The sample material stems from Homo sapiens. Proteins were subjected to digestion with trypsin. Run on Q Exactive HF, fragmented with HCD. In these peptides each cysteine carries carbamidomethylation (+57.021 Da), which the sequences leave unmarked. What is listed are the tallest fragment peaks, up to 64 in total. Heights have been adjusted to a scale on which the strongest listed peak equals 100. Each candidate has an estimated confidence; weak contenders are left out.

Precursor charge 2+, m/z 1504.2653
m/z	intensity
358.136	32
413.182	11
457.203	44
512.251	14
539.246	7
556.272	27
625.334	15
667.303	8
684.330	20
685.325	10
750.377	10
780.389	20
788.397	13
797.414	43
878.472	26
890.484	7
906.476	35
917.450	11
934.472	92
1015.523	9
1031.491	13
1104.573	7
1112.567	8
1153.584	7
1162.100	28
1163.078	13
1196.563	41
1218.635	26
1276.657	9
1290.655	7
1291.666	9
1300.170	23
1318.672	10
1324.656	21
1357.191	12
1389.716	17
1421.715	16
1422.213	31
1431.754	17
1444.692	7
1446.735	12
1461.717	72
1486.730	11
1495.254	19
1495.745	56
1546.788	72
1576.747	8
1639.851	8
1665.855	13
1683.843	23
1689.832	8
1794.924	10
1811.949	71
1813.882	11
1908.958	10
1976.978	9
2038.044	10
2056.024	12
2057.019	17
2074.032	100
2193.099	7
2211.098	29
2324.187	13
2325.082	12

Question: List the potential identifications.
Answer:
  DNQVVQLHPSTVLDHKPEWVLYNEF | very high

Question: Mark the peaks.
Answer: 685.325 -> y5; 1196.563 -> y9; 1324.656 -> y10; 1461.717 -> y11; 1576.747 -> y12; 1689.832 -> y13; 1976.978 -> y16; 2074.032 -> y17; 2211.098 -> y18; 2324.187 -> y19; 1389.716 -> y23^2+; 1446.735 -> y24^2+; 358.136 -> b3; 457.203 -> b4; 556.272 -> b5; 684.330 -> b6; 797.414 -> b7; 934.472 -> b8; 1318.672 -> b12; 1431.754 -> b13; 1546.788 -> b14; 1683.843 -> b15; 1811.949 -> b16; 906.476 -> b16^2+; 2038.044 -> b18; 1112.567 -> b19^2+; 1162.100 -> b20^2+; 1218.635 -> b21^2+; 1300.170 -> b22^2+; 1357.191 -> b23^2+; 1421.715 -> b24^2+; 1444.692 -> y11-NH3; 2056.024 -> y17-H2O; 2057.019 -> y17-NH3; 2193.099 -> y18-H2O; 539.246 -> b5-NH3; 667.303 -> b6-NH3; 780.389 -> b7-NH3; 917.450 -> b8-NH3; 1665.855 -> b15-H2O; 1794.924 -> b16-NH3; 1153.584 -> b20-NH3^2+; 1291.666 -> b22-NH3^2+; 1495.254 -> precursor-H2O^2+; 1495.745 -> precursor-NH3^2+; 413.182 -> internal PEW; 512.251 -> internal PEWV; 625.334 -> internal PEWVL; 788.397 -> internal PEWVLY; 1422.213 -> b24^2+ iso1

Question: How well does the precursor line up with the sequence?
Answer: The calculated value is m/z 1504.2511, and the resulting error is +9.5 ppm.

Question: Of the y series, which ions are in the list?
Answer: y5, y9, y10, y11, y12, y13, y16, y17, y18, y19, y23 and y24.

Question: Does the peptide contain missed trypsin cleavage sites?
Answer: Count: 0.

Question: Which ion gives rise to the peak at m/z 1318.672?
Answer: The ion at m/z 1318.672 is b12, corresponding to the first 12 residues (DNQVVQLHPSTV), charge 1+.